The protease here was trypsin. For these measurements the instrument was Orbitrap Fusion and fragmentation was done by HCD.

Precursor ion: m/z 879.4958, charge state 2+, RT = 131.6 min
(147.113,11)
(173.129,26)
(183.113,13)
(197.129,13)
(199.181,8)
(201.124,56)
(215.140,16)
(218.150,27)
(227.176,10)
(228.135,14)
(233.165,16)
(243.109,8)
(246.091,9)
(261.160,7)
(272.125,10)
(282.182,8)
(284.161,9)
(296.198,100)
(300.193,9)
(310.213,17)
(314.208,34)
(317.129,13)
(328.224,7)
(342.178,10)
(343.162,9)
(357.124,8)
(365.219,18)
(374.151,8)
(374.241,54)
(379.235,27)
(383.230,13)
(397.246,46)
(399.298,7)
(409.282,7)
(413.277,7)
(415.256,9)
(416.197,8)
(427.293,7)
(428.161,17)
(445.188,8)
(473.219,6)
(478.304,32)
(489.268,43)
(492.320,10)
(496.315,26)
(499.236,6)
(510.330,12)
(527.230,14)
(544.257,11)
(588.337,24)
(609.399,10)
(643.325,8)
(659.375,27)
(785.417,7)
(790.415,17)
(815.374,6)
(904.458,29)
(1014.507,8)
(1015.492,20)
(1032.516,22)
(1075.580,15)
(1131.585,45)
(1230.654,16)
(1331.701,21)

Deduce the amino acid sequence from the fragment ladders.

Since the precursor at m/z 879.4958 has charge 2+, its neutral mass is 1756.977 Da.

y ladder (C-terminus first), start = water + proton (19.018):
y1 147.113: +128.095 = K
y2 218.150: +71.037 = A
y(n) 374.241: +156.091 = a gap consistent with R, or G + V
y(n) 489.268: +115.027 = D
y(n) 588.337: +99.069 = V
y(n) 659.375: +71.038 = A
y(n) 790.415: +131.040 = M
y(n) 904.458: +114.043 = N
y(n) 1032.516: +128.058 = Q
y(n) 1131.585: +99.069 = V
y(n) 1230.654: +99.069 = V
y(n) 1331.701: +101.047 = T
Going from the last y ion to the whole peptide (MH+): 426.28 = an unresolved gap

With a proton (1.007) as the starting point, the b ladder from the N-terminus reads:
b2 201.124: +200.117 = a gap consistent with L/I + S, or T + V
b3 314.208: +113.084 = L/I
b4 427.293: +113.085 = L/I

Result: <gap 200.117>LLTVVQNMAVD<gap 156.091>AK, incomplete where a mass is shown. Any L could be I.

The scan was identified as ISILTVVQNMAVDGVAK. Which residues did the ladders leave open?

200.117 Da is IS, whose residues add up to 200.116.
156.091 Da is GV, whose residues add up to 156.090.
The peptide's calculated mass is 1756.976 Da.

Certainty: firm, 99%
Matched peaks: 147.113: y1 | 218.150: y2 | 374.241: y4 | 489.268: y5 | 588.337: y6 | 659.375: y7 | 790.415: y8 | 904.458: y9 | 1032.516: y10 | 1131.585: y11 | 1230.654: y12 | 1331.701: y13 | 201.124: b2 | 314.208: b3 | 427.293: b4 | 300.193: y3-17 | 1014.507: y10-18 | 1015.492: y10-17 | 183.113: b2-18 | 296.198: b3-18 | 409.282: b4-18 | 510.330: b5-18 | 609.399: b6-18 | 173.129: a2 | 399.298: a4 | 197.129: internal LT-18 | 199.181: internal IL-28 | 215.140: internal LT | 227.176: internal IL | 228.135: internal VQ | 243.109: internal QN | 246.091: internal NM | 272.125: internal VDG | 310.213: internal ILT-18 | 317.129: internal NMA | 328.224: internal ILT | 342.178: internal VQN | 343.162: internal AVDG | 374.151: internal QNM | 413.277: internal LTVV | 415.256: internal SILT | 416.197: internal NMAV | 445.188: internal QNMA | 473.219: internal VQNM